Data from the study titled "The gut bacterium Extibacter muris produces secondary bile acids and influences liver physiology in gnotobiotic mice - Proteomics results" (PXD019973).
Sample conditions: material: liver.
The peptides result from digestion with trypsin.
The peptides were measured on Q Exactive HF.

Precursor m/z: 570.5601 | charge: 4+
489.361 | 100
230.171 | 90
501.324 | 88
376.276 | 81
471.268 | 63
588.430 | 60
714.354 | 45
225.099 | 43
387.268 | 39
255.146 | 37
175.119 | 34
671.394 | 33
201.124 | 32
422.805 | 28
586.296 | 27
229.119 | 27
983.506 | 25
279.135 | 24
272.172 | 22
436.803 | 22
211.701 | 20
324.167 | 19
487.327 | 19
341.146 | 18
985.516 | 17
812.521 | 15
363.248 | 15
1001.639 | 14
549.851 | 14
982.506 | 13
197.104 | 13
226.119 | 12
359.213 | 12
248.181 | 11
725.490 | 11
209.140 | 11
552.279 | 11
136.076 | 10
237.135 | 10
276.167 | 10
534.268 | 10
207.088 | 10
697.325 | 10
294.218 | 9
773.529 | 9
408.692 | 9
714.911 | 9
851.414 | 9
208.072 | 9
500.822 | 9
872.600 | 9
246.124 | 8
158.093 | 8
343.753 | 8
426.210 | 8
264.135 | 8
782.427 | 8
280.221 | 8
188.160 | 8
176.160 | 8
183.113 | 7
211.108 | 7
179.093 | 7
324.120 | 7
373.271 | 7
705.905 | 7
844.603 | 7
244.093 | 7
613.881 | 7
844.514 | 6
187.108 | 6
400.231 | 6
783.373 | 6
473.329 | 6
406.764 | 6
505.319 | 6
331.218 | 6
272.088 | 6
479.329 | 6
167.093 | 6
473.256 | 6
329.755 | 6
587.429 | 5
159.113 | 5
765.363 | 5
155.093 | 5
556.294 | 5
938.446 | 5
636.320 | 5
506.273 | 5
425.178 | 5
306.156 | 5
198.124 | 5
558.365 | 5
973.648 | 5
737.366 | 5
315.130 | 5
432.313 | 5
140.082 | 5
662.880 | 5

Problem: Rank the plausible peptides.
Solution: (+229.16)-K(+229.16)VSVEPQDSHQDAQPR
Confidence: 99%

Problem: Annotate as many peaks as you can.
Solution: y1 +R at 175.119 | y2 +P at 272.172 | y3 +Q at 400.231 | y4 +A at 471.268 | y5 +D at 586.296 | y6 +Q at 714.354 | y7 +H at 851.414 | y7^2 at 426.210 | y8 +S at 938.446 | b1 +(+229.16)-K(+229.16) at 587.429 | b1^2 at 294.218 | b2^2 +V at 343.753 | b3 +S at 773.529 | b3^2 at 387.268 | b4 +V at 872.600 | b4^2 at 436.803 | b5 +E at 1001.639 | b5^2 at 501.324 | b6^2 +P at 549.851 | b7^2 +Q at 613.881 | b8^2 +D at 671.394 | b9^2 +S at 714.911 | y1-NH3 at 158.093 | y2-NH3 at 255.146 | y6-NH3 at 697.325 | b8-NH3^2 at 662.880 | b9-H2O^2 at 705.905 | a4 at 844.603 | a5 at 973.648 | internal-QDA at 315.130 | internal-PQD at 341.146 | tag ion at 230.171